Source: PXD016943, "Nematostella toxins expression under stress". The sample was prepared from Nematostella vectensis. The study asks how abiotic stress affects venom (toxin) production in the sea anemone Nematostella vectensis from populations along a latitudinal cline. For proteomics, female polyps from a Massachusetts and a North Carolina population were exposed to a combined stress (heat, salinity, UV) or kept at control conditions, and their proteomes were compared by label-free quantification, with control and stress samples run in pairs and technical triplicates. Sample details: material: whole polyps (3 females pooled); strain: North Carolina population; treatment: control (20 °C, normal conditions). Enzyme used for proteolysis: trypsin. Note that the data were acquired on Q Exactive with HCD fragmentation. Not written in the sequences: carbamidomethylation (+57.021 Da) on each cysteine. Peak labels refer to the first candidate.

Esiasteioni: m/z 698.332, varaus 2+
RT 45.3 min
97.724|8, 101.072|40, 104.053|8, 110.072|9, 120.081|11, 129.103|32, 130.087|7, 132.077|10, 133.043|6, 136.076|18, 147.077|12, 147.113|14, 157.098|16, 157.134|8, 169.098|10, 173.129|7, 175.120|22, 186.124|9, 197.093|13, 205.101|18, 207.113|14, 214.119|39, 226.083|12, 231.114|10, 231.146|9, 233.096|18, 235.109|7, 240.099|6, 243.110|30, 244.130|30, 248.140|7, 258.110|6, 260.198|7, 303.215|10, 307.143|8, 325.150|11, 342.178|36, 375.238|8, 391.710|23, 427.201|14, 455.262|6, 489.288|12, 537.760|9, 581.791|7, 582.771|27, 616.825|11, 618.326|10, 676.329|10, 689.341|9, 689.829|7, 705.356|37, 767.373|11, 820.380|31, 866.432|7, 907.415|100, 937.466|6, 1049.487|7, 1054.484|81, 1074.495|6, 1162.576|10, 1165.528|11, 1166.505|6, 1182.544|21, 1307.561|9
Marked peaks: y1 +R (175.120), y3 +SI (375.238), y5 +EN (618.326), y6 +S (705.356), y7 +D (820.380), y8 +S (907.415), y9 +F (1054.484), y10 +Q (1182.544), b2 +VN (214.119), b3 +Q (342.178), y10-H2O^2 (582.771), b2-NH3 (197.093), b3-NH3 (325.150), a2 (186.124), FS-CO internal (207.113), FS internal (235.109), NQ internal (243.110), imm Q (101.072), imm F (120.081)
Best candidate: VNQFSDSENSIR (almost certain, 99%)
Modified residues: none
Elemental formula: C57H90N18O23
Monoisotopic mass: 1394.6426 Da
Bond coverage: 8 of 11
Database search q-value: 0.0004
Taxon: Nematostella vectensis
Observed mass: 1394.649 Da
Order not shown by the fragments: V1-N2, E8-N9, S10-I11